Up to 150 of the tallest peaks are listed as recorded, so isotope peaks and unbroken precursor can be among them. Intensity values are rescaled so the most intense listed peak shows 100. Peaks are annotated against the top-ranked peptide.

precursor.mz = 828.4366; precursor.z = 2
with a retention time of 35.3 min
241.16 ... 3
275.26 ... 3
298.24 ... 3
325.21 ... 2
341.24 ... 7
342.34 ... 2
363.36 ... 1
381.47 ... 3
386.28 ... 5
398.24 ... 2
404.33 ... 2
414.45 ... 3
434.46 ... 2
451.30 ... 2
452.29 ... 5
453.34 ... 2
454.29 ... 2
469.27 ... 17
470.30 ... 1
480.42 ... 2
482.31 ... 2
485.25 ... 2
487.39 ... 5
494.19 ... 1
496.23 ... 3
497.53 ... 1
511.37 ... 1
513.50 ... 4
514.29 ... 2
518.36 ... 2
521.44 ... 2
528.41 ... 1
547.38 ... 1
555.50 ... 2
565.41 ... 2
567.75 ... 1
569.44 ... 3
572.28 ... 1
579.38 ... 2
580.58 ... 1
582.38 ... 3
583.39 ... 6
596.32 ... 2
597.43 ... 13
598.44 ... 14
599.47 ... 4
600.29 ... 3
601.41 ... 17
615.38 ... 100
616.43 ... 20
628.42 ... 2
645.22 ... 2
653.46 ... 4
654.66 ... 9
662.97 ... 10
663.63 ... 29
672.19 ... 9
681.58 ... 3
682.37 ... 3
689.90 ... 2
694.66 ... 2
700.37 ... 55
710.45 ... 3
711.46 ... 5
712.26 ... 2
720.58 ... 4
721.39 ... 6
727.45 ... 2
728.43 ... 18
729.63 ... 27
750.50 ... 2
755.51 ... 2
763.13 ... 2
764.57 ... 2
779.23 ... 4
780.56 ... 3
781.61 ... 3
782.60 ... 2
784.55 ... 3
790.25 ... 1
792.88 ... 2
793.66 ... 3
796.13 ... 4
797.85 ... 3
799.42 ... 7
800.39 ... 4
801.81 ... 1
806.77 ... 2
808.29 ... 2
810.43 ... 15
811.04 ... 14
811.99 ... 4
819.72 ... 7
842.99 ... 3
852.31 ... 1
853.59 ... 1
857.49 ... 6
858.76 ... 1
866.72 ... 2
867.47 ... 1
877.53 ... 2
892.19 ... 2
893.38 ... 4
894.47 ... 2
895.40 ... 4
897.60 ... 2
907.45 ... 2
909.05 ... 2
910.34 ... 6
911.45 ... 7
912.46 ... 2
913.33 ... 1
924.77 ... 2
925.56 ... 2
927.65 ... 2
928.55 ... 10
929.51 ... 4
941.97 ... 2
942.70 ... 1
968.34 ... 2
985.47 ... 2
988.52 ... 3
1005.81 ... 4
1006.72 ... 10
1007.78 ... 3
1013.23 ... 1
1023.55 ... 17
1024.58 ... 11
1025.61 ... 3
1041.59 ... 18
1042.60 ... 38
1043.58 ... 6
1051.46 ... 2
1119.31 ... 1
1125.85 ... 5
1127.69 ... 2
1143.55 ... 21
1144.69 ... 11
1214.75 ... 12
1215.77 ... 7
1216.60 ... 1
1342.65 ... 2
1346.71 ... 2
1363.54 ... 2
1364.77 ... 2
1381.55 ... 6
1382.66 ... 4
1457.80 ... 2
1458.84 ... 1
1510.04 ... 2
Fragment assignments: y(2) at 275.26, y(5) at 615.38, y(6) at 728.43, y(7) at 857.49, y(9) at 1042.60, y(10) at 1143.55, y(11) at 1214.75, y(12)^2 at 672.19, y(13) at 1457.80, y(13)^2 at 729.63, b(8) at 799.42, b(9) at 928.55, b(10) at 1041.59, y(3)-H2O at 386.28, y(5)-NH3 at 598.44, y(6)-H2O at 710.45, y(6)-NH3 at 711.46, y(12)-H2O^2 at 662.97, b(5)-NH3 at 496.23, b(6)-H2O at 596.32, b(7)-H2O at 653.46, b(9)-NH3 at 911.45, b(10)-H2O at 1023.55, a(5) at 485.25, y(5)-H2O or b(6)-NH3 at 597.43, y(5)-NH3 isotope at 599.47, y(5) isotope at 616.43, b(8) isotope at 800.39, b(9)-NH3 isotope at 912.46, b(9) isotope at 929.51, y(9) isotope at 1043.58, y(10) isotope at 1144.69, y(11) isotope at 1215.77, y(13) isotope at 1458.84
Proposed sequence: VVDQATGQEIPNEKK, probability 99%
Bonds covered: 9 of 14; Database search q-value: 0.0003; Measured neutral mass: 1654.859 Da; Residues whose order the peaks leave open: G7-Q8, P11-E13

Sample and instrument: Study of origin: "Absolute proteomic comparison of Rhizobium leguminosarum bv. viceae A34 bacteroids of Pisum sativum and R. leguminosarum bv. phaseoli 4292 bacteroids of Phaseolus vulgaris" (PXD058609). The sample: material: root nodule bacteroids. Proteins were cut into peptides with trypsin. Note that the data were acquired on LTQ Orbitrap with CID fragmentation. Fragments were measured at unit resolution, so match them within 0.5 m/z.